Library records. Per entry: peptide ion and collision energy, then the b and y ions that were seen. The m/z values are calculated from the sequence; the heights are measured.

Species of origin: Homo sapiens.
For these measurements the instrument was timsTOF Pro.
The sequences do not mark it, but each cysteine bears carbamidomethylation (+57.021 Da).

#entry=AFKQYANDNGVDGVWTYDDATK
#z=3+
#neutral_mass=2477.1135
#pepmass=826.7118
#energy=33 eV
Product m/z | Relative intensity (%) | annotation
219.113 | 18.9 | b2
319.198 | 15.0 | y3
347.208 | 16.7 | b3
434.225 | 27.0 | y4
469.722 | 9.5 | b8 2+
475.266 | 9.3 | b4
500.225 | 69.6 | y8 2+
526.743 | 4.5 | b9 2+
549.251 | 20.6 | y5
549.759 | 21.2 | y9 2+
555.254 | 27.7 | b10 2+
578.269 | 16.4 | y10 2+
604.788 | 29.9 | b11 2+
635.783 | 7.2 | y11 2+
638.330 | 32.2 | b5
662.302 | 25.1 | b12 2+
685.317 | 10.7 | y12 2+
690.813 | 28.4 | b13 2+
709.367 | 16.0 | b6
712.315 | 55.3 | y6
713.828 | 15.3 | y13 2+
740.347 | 36.5 | b14 2+
770.849 | 12.2 | y14 2+
813.362 | 71.3 | y7
823.410 | 25.0 | b7
828.363 | 7.7 | y15 2+
833.386 | 16.4 | b15 2+
883.910 | 17.6 | b16 2+
885.384 | 10.4 | y16 2+
920.903 | 12.0 | y17 2+
938.437 | 5.4 | b8
965.442 | 8.2 | b17 2+
999.442 | 100.0 | y8
1002.435 | 5.8 | y18 2+
1052.480 | 11.9 | b9
1066.464 | 10.0 | y19 2+
1080.469 | 8.8 | b19 2+
1098.510 | 7.5 | y9
1109.501 | 10.7 | b10
1130.511 | 12.1 | y20 2+
1155.532 | 19.7 | y10
1166.511 | 8.5 | b21 2+
1208.569 | 9.3 | b11
1270.559 | 20.7 | y11
1323.596 | 7.3 | b12
1369.627 | 4.5 | y12
1380.618 | 7.5 | b13
1426.649 | 4.0 | y13
1479.686 | 3.4 | b14
$$$$

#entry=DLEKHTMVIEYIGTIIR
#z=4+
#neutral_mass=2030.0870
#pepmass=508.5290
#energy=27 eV
Product m/z | Relative intensity (%) | annotation
401.287 | 100.0 | y3
428.205 | 59.9 | b7 2+
477.739 | 68.2 | b8 2+
534.281 | 48.5 | b9 2+
559.356 | 65.9 | y5
672.440 | 25.0 | y6
954.471 | 21.2 | b8
$$$$

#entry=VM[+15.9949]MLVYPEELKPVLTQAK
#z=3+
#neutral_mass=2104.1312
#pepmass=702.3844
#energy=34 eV
Product m/z | Relative intensity (%) | annotation
247.111 | 24.1 | b2
330.208 | 21.1 | y6 2+
346.208 | 32.0 | y3
378.152 | 38.3 | b3
378.734 | 30.4 | y7 2+
447.256 | 25.4 | y4
491.236 | 23.4 | b4
499.324 | 26.4 | y9 2+
560.340 | 24.1 | y5
590.304 | 16.8 | b5
628.366 | 46.5 | y11 2+
659.409 | 26.1 | y6
676.893 | 100.0 | y12 2+
753.367 | 12.9 | b6
756.461 | 49.5 | y7
758.424 | 70.0 | y13 2+
807.959 | 20.8 | y14 2+
850.420 | 31.0 | b7
864.501 | 56.8 | y15 2+
884.556 | 32.0 | y8
930.021 | 25.1 | y16 2+
979.463 | 16.8 | b8
997.640 | 11.9 | y9
1003.539 | 22.8 | y17 2+
1221.589 | 7.6 | b10
1352.778 | 15.2 | y12
$$$$

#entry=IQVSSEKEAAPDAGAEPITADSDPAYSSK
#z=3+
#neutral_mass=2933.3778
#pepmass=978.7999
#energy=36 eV
Product m/z | Relative intensity (%) | annotation
321.177 | 64.1 | y3
484.240 | 72.6 | y4
627.796 | 37.3 | y12 2+
652.330 | 38.0 | y6
663.830 | 47.9 | b13 2+
676.322 | 20.4 | y13 2+
727.860 | 45.1 | b15 2+
740.844 | 66.9 | y14 2+
767.357 | 51.4 | y7
792.381 | 81.7 | b16 2+
804.873 | 62.0 | y16 2+
897.449 | 54.2 | b18 2+
946.431 | 45.8 | y19 2+
947.973 | 43.7 | b19 2+
969.416 | 43.7 | y9
972.500 | 26.8 | b9
983.492 | 63.4 | b20 2+
1040.453 | 13.4 | y10
1043.537 | 100.0 | b10
1141.501 | 35.2 | y11
1351.638 | 38.7 | y13
$$$$

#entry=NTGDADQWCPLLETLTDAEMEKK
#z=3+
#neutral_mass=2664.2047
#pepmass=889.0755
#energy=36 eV
Product m/z | Relative intensity (%) | annotation
388.146 | 45.2 | b4
404.250 | 36.0 | y3
459.183 | 35.0 | b5
535.291 | 46.7 | y4
574.210 | 25.9 | b6
583.292 | 100.0 | y10 2+
664.333 | 22.8 | y5
702.269 | 30.5 | b7
704.355 | 37.6 | y12 2+
735.371 | 38.6 | y6
809.424 | 32.0 | y14 2+
850.398 | 12.2 | y7
888.348 | 44.2 | b8
889.439 | 52.8 | y15 2+
951.445 | 42.7 | y8
982.479 | 18.3 | y16 2+
1048.379 | 33.0 | b9
1064.529 | 16.7 | y9
1104.022 | 44.7 | y18 2+
1165.577 | 13.7 | y10
1225.564 | 59.9 | y21 2+
1258.516 | 21.8 | b11
1294.620 | 22.8 | y11
1617.840 | 12.2 | y14
$$$$

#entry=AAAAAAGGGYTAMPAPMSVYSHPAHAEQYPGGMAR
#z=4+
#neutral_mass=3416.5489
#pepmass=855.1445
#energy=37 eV
Product m/z | Relative intensity (%) | annotation
285.156 | 66.4 | b4
356.193 | 100.0 | b5
427.230 | 70.8 | b6
484.251 | 54.9 | b7
541.273 | 59.3 | b8
588.292 | 53.1 | y6
598.294 | 31.0 | b9
692.825 | 53.1 | y13 2+
751.356 | 53.1 | y7
761.358 | 12.4 | b10
804.870 | 8.9 | y15 2+
862.405 | 45.1 | b11
879.414 | 74.3 | y8
886.402 | 77.9 | y16 2+
933.443 | 40.7 | b12
935.936 | 73.4 | y17 2+
979.452 | 90.3 | y18 2+
1044.973 | 54.9 | y19 2+
1064.483 | 31.9 | b13
1093.499 | 32.7 | y20 2+
1177.544 | 69.9 | y22 2+
$$$$

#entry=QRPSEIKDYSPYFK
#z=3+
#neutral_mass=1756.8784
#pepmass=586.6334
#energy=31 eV
Product m/z | Relative intensity (%) | annotation
285.167 | 36.3 | b2
294.181 | 35.8 | y2
469.252 | 30.4 | b4
477.754 | 49.6 | b8 2+
524.261 | 51.3 | y8 2+
554.297 | 57.9 | y4
559.285 | 25.0 | b9 2+
580.803 | 35.4 | y9 2+
598.294 | 100.0 | b5
602.801 | 48.3 | b10 2+
641.329 | 15.8 | y5
645.324 | 37.1 | y10 2+
651.328 | 29.6 | b11 2+
711.378 | 52.9 | b6
732.859 | 28.3 | b12 2+
804.393 | 32.1 | y6
806.394 | 34.6 | b13 2+
815.417 | 21.7 | y13 2+
839.473 | 17.1 | b7
919.420 | 33.7 | y7
1047.515 | 23.8 | y8
$$$$

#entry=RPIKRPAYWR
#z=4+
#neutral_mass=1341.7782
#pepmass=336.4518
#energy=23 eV
Product m/z | Relative intensity (%) | annotation
361.198 | 80.7 | y2
367.245 | 92.5 | b3
374.751 | 69.9 | b6 2+
488.777 | 88.2 | y7 2+
524.262 | 100.0 | y3
595.299 | 61.3 | y4
692.352 | 51.6 | y5
$$$$

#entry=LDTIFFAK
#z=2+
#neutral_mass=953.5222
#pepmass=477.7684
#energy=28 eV
Product m/z | Relative intensity (%) | annotation
218.150 | 40.5 | y2
229.118 | 38.1 | b2
330.166 | 27.9 | b3
365.218 | 37.2 | y3
443.250 | 18.6 | b4
512.287 | 100.0 | y4
625.371 | 62.8 | y5
726.419 | 36.7 | y6
841.445 | 46.0 | y7
$$$$

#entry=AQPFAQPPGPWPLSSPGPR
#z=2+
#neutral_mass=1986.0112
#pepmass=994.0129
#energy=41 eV
Product m/z | Relative intensity (%) | annotation
297.156 | 75.5 | b3
426.246 | 29.6 | y4
444.224 | 83.7 | b4
513.278 | 54.6 | y5
515.261 | 100.0 | b5
600.310 | 30.6 | y6
643.320 | 86.7 | b6
740.373 | 34.2 | b7
810.447 | 26.0 | y8
894.447 | 54.1 | b9
991.500 | 30.1 | b10
1093.579 | 22.4 | y10
1150.600 | 12.8 | y11
1247.653 | 25.0 | y12
1344.706 | 52.5 | y13
1472.765 | 19.9 | y14
$$$$

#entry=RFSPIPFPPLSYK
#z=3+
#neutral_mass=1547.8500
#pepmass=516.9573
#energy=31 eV
Product m/z | Relative intensity (%) | annotation
304.176 | 71.1 | b2
352.703 | 79.4 | y6 2+
391.209 | 100.0 | b3
510.292 | 53.6 | y4
601.346 | 67.0 | b5
607.345 | 94.8 | y5
704.398 | 59.8 | y6
948.519 | 30.9 | y8
$$$$

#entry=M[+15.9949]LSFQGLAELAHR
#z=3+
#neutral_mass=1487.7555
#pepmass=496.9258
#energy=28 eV
Product m/z | Relative intensity (%) | annotation
261.127 | 74.4 | b2
312.178 | 18.7 | y2
348.159 | 42.9 | b3
383.215 | 25.1 | y3
433.746 | 44.3 | y8 2+
496.299 | 33.8 | y4
623.286 | 53.0 | b5
625.342 | 100.0 | y5
680.307 | 77.1 | b6
696.379 | 64.4 | y6
809.463 | 32.9 | y7
866.484 | 33.3 | y8
994.543 | 11.9 | y9
$$$$

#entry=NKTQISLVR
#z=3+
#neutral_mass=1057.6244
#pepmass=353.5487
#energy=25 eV
Product m/z | Relative intensity (%) | annotation
274.187 | 29.9 | y2
344.193 | 31.8 | b3
387.271 | 33.4 | y3
472.251 | 16.4 | b4
474.303 | 100.0 | y4
587.388 | 28.3 | y5
715.446 | 18.0 | y6
816.494 | 19.6 | y7
$$$$